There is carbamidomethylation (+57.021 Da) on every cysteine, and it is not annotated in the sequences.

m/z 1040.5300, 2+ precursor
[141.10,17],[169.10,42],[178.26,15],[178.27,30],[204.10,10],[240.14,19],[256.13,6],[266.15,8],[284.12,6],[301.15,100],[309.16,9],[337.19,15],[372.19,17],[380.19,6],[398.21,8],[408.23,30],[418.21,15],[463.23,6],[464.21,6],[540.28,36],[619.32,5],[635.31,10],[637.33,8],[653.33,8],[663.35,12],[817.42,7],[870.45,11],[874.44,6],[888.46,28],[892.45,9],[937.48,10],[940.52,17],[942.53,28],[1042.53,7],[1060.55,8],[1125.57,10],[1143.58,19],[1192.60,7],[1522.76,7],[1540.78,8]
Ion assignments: 204.10 = y2; 301.15 = y3; 372.19 = y4; 540.28 = y6; 937.48 = y11; 1192.60 = y14; 817.42 = b9; 888.46 = b10; 1042.53 = b12; 1143.58 = b13; 1540.78 = b18; 284.12 = y3-NH3; 463.23 = b5-H2O; 464.21 = b5-NH3; 870.45 = b10-H2O; 1125.57 = b13-H2O; 1522.76 = b18-H2O; 141.10 = int PA-CO; 169.10 = int PA; 240.14 = int PAA; 256.13 = int PAS; 266.15 = int PPA; 337.19 = int PPAA; 398.21 = int PGATA; 408.23 = int PPAAA
Sequence: QPPASPPAAAPGTPGATAPAAPAN
Assignment confidence: 90%
Modified residues: none
Molecular formula: C91H142N26O30
Theoretical neutral mass: 2079.0385 Da
Precursor error: +3.3 ppm
Matched intensity: 70%
Backbone bonds with an ion: 8 of 23
Protein: Protein HflC (hflC, Q2K6H1)
Species: Rhizobium etli
Precursor neutral mass: 2079.045 Da
Order not fixed by the main ion series: Q1-A9, P11-G12, P14-A18, P19-A20, A23-N24

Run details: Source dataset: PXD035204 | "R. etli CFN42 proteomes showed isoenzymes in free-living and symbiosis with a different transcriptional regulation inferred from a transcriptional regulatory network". Source species: Rhizobium etli CFN 42. Sample conditions: strain: CFN42; material: bacteroids from root nodules; setting: symbiosis with Phaseolus vulgaris; time: 18 days post-inoculation. The digesting enzyme was trypsin. Peptides were fragmented with HCD and the spectra were recorded on LTQ.